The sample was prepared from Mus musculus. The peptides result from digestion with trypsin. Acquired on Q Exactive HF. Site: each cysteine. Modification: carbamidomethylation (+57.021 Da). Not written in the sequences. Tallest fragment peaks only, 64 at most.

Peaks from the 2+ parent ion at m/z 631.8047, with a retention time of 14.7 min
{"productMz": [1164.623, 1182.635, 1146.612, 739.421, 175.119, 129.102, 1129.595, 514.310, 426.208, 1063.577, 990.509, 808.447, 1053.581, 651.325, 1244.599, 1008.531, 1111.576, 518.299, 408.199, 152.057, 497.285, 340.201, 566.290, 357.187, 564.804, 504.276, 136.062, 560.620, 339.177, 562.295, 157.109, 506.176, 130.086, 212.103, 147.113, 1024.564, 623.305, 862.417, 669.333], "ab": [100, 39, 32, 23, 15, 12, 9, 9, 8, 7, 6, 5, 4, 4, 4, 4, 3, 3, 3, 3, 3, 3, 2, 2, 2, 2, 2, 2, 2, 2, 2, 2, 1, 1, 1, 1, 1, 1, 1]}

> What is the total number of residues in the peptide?
A total of 10 residues.

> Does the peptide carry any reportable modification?
Yes, as follows: phosphorylation on S4.

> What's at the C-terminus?
Residue: arginine (R).

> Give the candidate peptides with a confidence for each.
1. EARS[Phospho]PQPNKR	very strong

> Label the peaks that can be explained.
[(157.11, "y1-H2O"), (175.12, "y1"), (339.18, "b3-H2O"), (340.20, "internal PNK"), (357.19, "b3"), (426.21, "b4-H3PO4"), (497.29, "y4-NH3"), (506.18, "b4-H2O"), (514.31, "y4"), (518.30, "y9-H3PO4 2+"), (651.33, "b6-H3PO4"), (739.42, "y6"), (808.45, "y7-H3PO4"), (862.42, "b8-H3PO4"), (990.51, "b9-H3PO4")]

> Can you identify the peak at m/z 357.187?
Ion b3 is the peak at m/z 357.187: the first 3 residues (EAR), charge 1+.

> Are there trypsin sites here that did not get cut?
Yes: after R3 and K9 (2 in all).